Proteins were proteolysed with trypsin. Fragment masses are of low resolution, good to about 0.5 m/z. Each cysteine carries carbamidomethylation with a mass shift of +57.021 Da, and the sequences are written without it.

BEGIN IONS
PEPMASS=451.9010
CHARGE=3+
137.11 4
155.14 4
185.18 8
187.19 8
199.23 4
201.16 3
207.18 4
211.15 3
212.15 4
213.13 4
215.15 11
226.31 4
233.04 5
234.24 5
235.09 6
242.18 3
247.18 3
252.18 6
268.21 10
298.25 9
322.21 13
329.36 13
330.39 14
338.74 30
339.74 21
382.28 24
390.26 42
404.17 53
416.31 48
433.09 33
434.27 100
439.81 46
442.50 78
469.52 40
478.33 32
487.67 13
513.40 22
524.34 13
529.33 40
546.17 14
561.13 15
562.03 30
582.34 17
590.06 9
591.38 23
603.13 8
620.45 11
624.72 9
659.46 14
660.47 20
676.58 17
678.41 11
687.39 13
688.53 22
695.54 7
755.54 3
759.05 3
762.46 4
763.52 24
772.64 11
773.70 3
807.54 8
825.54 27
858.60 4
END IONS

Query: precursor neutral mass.
(m/z − 1.00728) × 3 = 1352.681 Da.

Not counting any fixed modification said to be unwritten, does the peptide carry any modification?
Yes. Reportable: a heavy SILAC label on K13.

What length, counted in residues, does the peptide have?
Its length is 13 residues.

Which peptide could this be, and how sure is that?
HGPDALSFISSSK(+8)
ID confidence: 0.99

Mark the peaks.
155.14 [y1] | 242.18 [y2] | 329.36 [y3] | 416.31 [y4] | 529.33 [y5] | 676.58 [y6] | 338.74 [y6 2+] | 763.52 [y7] | 382.28 [y7 2+] | 478.33 [b5] | 591.38 [b6] | 678.41 [b7] | 825.54 [b8] | 513.40 [b10 2+] | 659.46 [y6-NH3] | 858.60 [y8-H2O] | 807.54 [b8-H2O]

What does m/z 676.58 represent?
m/z 676.58 is due to y6, that is, the last 6 residues (FISSSK), charge 1+.